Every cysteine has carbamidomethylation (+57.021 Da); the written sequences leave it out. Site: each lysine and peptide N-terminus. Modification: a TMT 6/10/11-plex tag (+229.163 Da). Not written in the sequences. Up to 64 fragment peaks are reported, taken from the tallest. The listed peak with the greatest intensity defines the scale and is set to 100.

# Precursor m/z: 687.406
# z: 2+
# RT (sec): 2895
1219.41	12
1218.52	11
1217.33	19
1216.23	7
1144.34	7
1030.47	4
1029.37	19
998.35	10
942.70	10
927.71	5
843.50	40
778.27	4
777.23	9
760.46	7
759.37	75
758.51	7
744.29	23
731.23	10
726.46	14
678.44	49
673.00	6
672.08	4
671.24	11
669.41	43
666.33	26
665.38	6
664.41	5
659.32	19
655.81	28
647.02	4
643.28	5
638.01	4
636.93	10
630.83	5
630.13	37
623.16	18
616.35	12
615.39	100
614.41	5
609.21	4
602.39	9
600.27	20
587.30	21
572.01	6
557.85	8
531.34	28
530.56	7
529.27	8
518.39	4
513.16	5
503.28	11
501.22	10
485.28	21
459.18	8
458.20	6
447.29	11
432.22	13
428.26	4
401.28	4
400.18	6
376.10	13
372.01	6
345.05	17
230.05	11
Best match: DSVVEPAAK
Estimated confidence: high
Matched intensity: 52% | Backbone bonds with an ion: 8 of 8 | Protein match: Villin-1 (Vil1, Q62468) | Protein's organism: Mus musculus | Precursor neutral mass: 1372.797 Da | Cleavage: one end was not made by the enzyme
Ion assignments: 376.10 [y1 +K]; 447.29 [y2 +A]; 518.39 [y3 +A]; 615.39 [y4 +P]; 744.29 [y5 +E]; 843.50 [y6 +V]; 942.70 [y7 +V]; 1029.37 [y8 +S]; 345.05 [b1 +D]; 432.22 [b2 +S]; 531.34 [b3 +V]; 630.13 [b4 +V]; 759.37 [b5 +E]; 998.35 [b8 +PAA]; 501.22 [y3-NH3]; 513.16 [b3-H2O]; 503.28 [a3]; 678.44 [precursor-H2O(2+)]; 616.35 [y4 iso1]; 760.46 [b5 iso1]; 1030.47 [y8 iso1]

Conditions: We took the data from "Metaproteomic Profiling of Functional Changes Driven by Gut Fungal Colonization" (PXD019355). The analysed material came from Mus musculus. Experimental condition: material: jejunal tissue. The proteins were cleaved with trypsin. The measurements used Orbitrap Fusion Lumos as the mass spectrometer and CID for fragmentation. Low-resolution MS/MS; allow 0.5 m/z on fragment masses.